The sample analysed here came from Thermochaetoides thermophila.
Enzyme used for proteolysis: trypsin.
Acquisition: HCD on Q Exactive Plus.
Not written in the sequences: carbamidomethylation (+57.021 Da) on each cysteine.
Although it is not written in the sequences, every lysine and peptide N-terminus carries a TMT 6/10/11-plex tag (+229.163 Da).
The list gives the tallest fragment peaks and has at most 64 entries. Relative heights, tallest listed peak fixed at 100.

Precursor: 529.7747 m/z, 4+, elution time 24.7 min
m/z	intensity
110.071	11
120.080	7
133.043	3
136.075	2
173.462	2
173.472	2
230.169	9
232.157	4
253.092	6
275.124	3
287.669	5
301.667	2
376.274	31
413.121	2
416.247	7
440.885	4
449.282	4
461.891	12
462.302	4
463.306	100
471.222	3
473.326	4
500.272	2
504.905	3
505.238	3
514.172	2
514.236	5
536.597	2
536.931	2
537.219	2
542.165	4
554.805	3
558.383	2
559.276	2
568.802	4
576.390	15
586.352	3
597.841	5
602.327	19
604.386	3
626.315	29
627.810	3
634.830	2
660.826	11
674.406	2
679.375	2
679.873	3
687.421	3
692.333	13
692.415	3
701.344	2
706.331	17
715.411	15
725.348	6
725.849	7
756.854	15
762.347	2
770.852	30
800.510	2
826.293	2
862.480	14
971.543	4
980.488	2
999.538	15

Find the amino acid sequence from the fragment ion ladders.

Taking the precursor at m/z 529.7747 with its charge of 4+, we get a neutral mass of 2115.070 Da.

y ions: C-terminus first, starting mass water plus a proton (19.018):
y1 376.274: +357.256 = K(+229.16)
y2 463.306: +87.032 = S
y3 576.390: +113.084 = L/I
y? 980.488: +404.098 = a stretch that the mass alone does not identify
Taking the last y ion from MH+ leaves 1135.59 = a stretch that the mass alone does not identify

b ladder, read from the N-terminal end, beginning with a proton (1.007):
b1 416.247: +415.240 = W with the terminal +229.16
b2 602.327: +186.080 = W
b3 715.411: +113.084 = L/I
b4 862.480: +147.069 = F
b5 999.538: +137.058 = H

From b 999.538, y 980.488 and the neutral mass: 137.06 = H

These steps get as far as WWLFHH[gap 404.098]LSK, leaving the gaps open. L = Leu or Ile.

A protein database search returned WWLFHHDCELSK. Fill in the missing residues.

- DC[+57.0215]E: calculated 404.100, observed 404.098
The peptide's calculated mass is 2115.077 Da.

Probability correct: 0.99
Assignments:
110.071 → imm. H
120.080 → imm. F
133.043 → imm. C(cam)
230.169 → cleaved tag
232.157 → y2^2
253.092 → int. HD
275.124 → int. HH
376.274 → y1
413.121 → int. HDC
416.247 → b1
463.306 → y2
471.222 → b8^3
500.272 → b5^2
514.236 → b9^3
537.219 → int. FHHD
542.165 → int. HDCE
558.383 → y3-18
559.276 → y7^2
568.802 → b6^2
576.390 → y3
602.327 → b2
626.315 → b7^2
627.810 → y8^2
687.421 → a3
692.333 → y9-18^2
701.344 → y9^2
706.331 → b8^2
715.411 → b3
770.852 → b9^2
862.480 → b4
971.543 → a5
980.488 → y6
999.538 → b5